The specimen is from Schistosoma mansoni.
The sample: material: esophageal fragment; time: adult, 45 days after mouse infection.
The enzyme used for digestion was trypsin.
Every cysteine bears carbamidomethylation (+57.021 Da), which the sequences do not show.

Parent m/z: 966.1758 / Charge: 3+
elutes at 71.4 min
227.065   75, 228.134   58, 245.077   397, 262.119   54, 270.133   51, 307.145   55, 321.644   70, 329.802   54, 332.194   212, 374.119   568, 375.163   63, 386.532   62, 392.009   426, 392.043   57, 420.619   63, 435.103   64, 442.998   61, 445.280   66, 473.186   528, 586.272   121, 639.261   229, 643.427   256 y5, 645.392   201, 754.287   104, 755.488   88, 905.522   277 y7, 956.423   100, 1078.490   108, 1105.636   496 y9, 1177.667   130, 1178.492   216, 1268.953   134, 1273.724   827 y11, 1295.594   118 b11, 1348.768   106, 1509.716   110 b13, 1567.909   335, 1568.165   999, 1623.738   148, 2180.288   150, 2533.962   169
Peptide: FASYLEQHYGVTINPASLFDIQVKR
Estimated probability: 90%
Calculated mass: 2895.4919 Da | Intensity explained: 25% | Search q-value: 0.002 | Species: Schistosoma mansoni | Order not shown by the fragments: F1-V11, T12-I13, P15-A16, S17-L18, F19-D20, I21-R25